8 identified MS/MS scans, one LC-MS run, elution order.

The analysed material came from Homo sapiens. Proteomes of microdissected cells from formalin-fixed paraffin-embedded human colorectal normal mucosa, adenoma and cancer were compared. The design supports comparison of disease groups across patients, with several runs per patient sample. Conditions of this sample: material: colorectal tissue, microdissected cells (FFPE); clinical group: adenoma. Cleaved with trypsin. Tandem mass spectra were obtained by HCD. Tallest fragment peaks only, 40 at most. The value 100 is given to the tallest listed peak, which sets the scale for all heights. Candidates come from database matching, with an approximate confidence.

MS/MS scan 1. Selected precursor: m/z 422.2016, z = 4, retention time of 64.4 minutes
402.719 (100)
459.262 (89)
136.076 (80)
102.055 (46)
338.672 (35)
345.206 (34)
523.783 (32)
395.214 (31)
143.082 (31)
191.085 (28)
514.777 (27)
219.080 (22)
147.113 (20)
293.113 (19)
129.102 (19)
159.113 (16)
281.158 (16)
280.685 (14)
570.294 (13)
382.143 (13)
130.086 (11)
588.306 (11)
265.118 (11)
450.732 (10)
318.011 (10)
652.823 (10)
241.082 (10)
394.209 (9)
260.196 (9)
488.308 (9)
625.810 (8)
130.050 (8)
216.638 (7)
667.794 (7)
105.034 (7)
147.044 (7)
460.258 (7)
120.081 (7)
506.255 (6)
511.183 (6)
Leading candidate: SMYEEEIN(+0.98)ETRRK
Confidence in the match: 0.99
Close rivals: none
Mods: deamidation on N8
Ion assignments: 402.72 y6^2; 459.26 y7^2; 136.08 immonium Y; 102.06 immonium E; 345.21 y5^2; 523.78 y8^2; 191.09 a2; 514.78 y8-H2O^2; 219.08 b2; 147.11 y1; 293.11 int. YE; 129.10 y1-H2O; 280.69 y4^2; 382.14 b3; 130.09 y1-NH3; 588.31 y9^2; 265.12 int. YE-CO; 652.82 y10^2; 394.21 y6-NH3^2; 511.18 b4

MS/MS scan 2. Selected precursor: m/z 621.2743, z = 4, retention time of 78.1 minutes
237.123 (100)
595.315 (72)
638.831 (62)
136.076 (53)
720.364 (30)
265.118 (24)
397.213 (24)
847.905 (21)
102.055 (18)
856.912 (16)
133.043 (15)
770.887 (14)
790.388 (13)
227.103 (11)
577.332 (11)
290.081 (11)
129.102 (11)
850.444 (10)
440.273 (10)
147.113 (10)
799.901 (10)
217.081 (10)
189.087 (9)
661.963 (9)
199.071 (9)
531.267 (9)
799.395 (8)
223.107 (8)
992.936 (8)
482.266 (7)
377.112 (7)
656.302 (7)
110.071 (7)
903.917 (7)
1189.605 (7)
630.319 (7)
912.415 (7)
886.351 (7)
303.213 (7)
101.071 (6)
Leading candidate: TYSEC(+57.02)EDGTYSPEISWHHRK
Confidence in the match: 0.99
Close rivals: none
Mods: carbamidomethylation on C5
Ion assignments: 237.12 a2; 595.32 y9^2; 638.83 y10^2; 136.08 immonium Y; 720.36 y11^2; 265.12 b2; 397.21 y9^3; 847.91 y14-H2O^2; 102.06 immonium E; 856.91 y14^2; 133.04 immonium C(cam); 770.89 y12^2; 790.39 y13-H2O^2; 227.10 int. PE; 577.33 y4; 290.08 int. EC(+57.02); 129.10 y1-H2O; 850.44 y6; 440.27 y3; 147.11 y1; 799.90 y13^2 isotope; 217.08 int. SE; 189.09 int. SE-CO; 199.07 int. SE-H2O; 799.40 y13^2; 992.94 y16-NH3^2; 482.27 y7^2; 377.11 int. SEC(+57.02); 110.07 immonium H; 630.32 y10-NH3^2; 303.21 y2

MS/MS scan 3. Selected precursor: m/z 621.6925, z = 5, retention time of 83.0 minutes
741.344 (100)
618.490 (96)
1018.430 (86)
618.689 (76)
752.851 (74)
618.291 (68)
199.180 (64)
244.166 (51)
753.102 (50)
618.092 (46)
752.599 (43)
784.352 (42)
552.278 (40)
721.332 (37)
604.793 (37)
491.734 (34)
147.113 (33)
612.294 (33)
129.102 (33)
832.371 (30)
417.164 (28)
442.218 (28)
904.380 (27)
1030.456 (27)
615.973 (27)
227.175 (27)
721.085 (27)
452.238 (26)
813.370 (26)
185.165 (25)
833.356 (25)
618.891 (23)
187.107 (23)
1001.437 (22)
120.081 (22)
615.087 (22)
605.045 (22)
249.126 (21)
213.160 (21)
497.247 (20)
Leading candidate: PQRDLGSEGGC(+57.02)LRETSEEAEDRPYQPK
Confidence in the match: 0.90
Close rivals: none
Mods: carbamidomethylation on C11
Ion assignments: 741.34 y19^3; 618.49 precursor-NH3^5 isotope; 618.69 precursor-NH3^5 2nd isotope; 618.29 precursor-NH3^5; 244.17 y2; 618.09 precursor-H2O^5; 784.35 y20^3; 552.28 y9^2; 147.11 y1; 612.29 y15^3; 129.10 y1-H2O; 832.37 y22^3; 417.16 int. SEEA; 442.22 b8^2; 452.24 y7^2; 813.37 y21^3; 618.89 precursor-NH3^5 3rd isotope; 249.13 b4^2; 497.25 b4

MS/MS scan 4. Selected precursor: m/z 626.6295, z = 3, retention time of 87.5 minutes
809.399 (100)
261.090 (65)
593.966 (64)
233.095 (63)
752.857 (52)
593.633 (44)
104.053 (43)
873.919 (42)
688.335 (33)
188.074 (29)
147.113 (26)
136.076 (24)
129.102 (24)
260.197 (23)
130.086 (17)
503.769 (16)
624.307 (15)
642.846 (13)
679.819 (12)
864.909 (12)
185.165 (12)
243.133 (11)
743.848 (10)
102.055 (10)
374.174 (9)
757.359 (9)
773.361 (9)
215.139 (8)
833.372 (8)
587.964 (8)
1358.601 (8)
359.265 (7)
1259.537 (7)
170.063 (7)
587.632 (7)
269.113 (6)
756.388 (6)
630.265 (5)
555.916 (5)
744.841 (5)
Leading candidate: MELEQANEREC(+57.02)EVLK
Confidence in the match: 0.99
Close rivals: none
Mods: carbamidomethylation on C11
Ion assignments: 809.40 y13^2; 261.09 b2; 233.10 a2; 752.86 y12^2; 104.05 immonium M; 873.92 y14^2; 688.34 y11^2; 147.11 y1; 129.10 y1-H2O; 260.20 y2; 130.09 y1-NH3; 624.31 y10^2; 679.82 y11-NH3^2; 864.91 y14-H2O^2; 243.13 int. EL; 743.85 y12-H2O^2; 102.06 immonium E; 374.17 b3; 215.14 int. EL-CO; 359.27 y3

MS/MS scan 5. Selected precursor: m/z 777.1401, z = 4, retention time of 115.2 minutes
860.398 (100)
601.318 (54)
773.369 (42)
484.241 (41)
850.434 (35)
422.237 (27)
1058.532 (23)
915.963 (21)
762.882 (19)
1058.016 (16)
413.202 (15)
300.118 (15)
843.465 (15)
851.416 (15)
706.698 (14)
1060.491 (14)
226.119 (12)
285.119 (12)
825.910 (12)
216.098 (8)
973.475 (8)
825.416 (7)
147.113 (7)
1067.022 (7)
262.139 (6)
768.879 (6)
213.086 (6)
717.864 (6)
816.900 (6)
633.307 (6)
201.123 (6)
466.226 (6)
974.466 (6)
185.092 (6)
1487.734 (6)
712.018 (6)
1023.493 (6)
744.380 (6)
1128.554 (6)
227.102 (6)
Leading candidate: SPDLAPTPAPQSTPRNTVSQSISGDPEIDK
Confidence in the match: 0.90
Close rivals: none
Mods: none
Ion assignments: 860.40 y8; 601.32 y5; 773.37 y7; 484.24 b5; 850.43 b9; 915.96 b18^2; 1058.02 b21-H2O^2; 413.20 b4; 300.12 b3; 226.12 int. PQ; 216.10 int. QS; 973.48 y9; 147.11 y1; 1067.02 b21^2; 262.14 y2; 213.09 int. PD; 201.12 int. TV; 466.23 b5-H2O; 185.09 b2; 1128.55 y21^2; 227.10 int. PE

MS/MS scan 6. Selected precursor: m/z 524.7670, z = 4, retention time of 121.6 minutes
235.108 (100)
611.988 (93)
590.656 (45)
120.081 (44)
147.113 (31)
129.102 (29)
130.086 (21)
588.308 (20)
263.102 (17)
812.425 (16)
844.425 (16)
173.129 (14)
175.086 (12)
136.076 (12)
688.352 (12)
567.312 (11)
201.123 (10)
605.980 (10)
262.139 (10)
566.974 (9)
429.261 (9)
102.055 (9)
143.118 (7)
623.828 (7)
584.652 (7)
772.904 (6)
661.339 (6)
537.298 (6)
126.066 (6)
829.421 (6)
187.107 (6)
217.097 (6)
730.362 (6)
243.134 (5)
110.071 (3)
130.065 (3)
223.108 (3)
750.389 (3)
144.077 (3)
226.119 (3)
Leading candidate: DFASRGIEM(+15.99)SEVRLNLDK
Confidence in the match: 0.90
Close rivals: none
Mods: oxidation on M9
Ion assignments: 235.11 a2; 611.99 y16^3; 120.08 immonium F; 147.11 y1; 129.10 y1-H2O; 130.09 y1-NH3; 588.31 y15^3; 263.10 b2; 262.14 y2; 429.26 y7^2; 102.06 immonium E; 537.30 y9^2; 243.13 int. IE

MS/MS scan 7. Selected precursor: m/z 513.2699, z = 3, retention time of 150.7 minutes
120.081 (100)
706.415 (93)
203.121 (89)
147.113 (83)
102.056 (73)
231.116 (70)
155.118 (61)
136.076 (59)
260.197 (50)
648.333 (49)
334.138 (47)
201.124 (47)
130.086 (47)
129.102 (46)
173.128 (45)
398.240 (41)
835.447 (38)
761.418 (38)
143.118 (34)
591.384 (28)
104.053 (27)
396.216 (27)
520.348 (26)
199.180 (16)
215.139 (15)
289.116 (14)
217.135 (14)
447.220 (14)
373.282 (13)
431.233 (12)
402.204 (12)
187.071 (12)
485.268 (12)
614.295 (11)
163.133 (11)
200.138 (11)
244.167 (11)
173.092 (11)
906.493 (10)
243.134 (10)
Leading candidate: VMISSNAEDAFLIK
Confidence in the match: 0.99
Close rivals: none
Mods: none
Ion assignments: 120.08 immonium F; 706.42 y6; 203.12 a2; 147.11 y1; 102.06 immonium E; 231.12 b2; 260.20 y2; 334.14 int. DAF; 201.12 int. IS; 130.09 y1-NH3; 129.10 y1-H2O; 173.13 int. IS-CO; 835.45 y7; 591.38 y5; 104.05 immonium M; 520.35 y4; 289.12 int. SSN; 447.22 int. DAFL; 373.28 y3; 431.23 b4; 187.07 int. DA; 614.30 b6-H2O; 906.49 y8

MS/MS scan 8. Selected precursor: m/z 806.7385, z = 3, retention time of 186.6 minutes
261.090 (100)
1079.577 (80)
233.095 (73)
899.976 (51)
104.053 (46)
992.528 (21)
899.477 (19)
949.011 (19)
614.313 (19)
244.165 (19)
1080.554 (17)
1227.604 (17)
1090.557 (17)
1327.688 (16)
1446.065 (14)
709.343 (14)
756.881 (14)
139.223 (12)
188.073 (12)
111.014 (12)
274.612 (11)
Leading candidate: MESSSVSVVSVVHDTSTELLSPK
Confidence in the match: 0.90
Close rivals: none
Mods: none
Ion assignments: 261.09 b2; 233.10 a2; 104.05 immonium M; 992.53 y19^2; 899.48 y17^2; 949.01 y18^2; 614.31 y11^2; 244.17 y2; 1227.60 y11; 1090.56 y10